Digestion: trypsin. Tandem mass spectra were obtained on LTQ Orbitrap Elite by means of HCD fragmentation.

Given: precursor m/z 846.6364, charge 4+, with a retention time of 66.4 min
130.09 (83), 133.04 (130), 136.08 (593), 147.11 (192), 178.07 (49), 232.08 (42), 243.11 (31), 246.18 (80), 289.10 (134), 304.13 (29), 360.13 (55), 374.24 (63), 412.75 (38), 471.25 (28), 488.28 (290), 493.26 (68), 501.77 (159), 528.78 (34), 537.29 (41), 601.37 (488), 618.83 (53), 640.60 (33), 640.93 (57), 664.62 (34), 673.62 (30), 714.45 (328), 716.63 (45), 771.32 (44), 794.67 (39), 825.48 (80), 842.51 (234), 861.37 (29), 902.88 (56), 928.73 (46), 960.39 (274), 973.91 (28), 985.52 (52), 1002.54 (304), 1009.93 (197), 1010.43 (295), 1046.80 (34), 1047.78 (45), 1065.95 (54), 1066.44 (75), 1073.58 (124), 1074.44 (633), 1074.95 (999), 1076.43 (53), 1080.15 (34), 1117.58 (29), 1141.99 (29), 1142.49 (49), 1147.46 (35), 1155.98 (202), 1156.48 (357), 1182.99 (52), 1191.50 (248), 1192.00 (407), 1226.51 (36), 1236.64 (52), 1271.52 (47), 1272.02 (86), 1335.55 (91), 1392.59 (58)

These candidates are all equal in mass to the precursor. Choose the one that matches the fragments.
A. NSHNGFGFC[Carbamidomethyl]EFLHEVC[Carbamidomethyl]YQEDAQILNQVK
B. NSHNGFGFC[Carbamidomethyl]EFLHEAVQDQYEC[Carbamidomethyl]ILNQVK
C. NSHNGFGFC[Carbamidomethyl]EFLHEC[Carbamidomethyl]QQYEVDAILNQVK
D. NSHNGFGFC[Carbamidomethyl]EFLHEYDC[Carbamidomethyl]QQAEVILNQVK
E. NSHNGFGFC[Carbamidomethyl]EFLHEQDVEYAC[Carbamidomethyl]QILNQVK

Choose E, NSHNGFGFC[Carbamidomethyl]EFLHEQDVEYAC[Carbamidomethyl]QILNQVK.

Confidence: 0.99
Annotated peaks:
y1-NH3 130.09
immonium C(cam) 133.04
immonium Y 136.08
y1 147.11
int AC[Carbamidomethyl] 232.08
int NQ 243.11
y2 246.18
int C[Carbamidomethyl]Q 289.10
int AC[Carbamidomethyl]Q 360.13
y3 374.24
y4-NH3 471.25
y4 488.28
y8-NH3 2+ 493.26
y8 2+ 501.77
y9-NH3 2+ 528.78
y9 2+ 537.29
y5 601.37
y10 2+ 618.83
b16 3+ 640.60
b16 3+ 13C 640.93
b17 3+ 673.62
y6 714.45
b18 3+ 716.63
b20 3+ 794.67
y7-NH3 825.48
y7 842.51
b8 861.37
b15 2+ 902.88
b16 2+ 960.39
y8-NH3 985.52
y8 1002.54
b17 2+ 1009.93
b17 2+ 13C 1010.43
b26 3+ 1046.80
y9 1073.58
b18 2+ 1074.44
b18 2+ 13C 1074.95
b19-NH3 2+ 1147.46
b19 2+ 1155.98
b19 2+ 13C 1156.48
b20-NH3 2+ 1182.99
b20 2+ 1191.50
b20 2+ 13C 1192.00
y10 1236.64
b21 2+ 1271.52
b21 2+ 13C 1272.02
b22 2+ 1335.55
b12-H2O 1392.59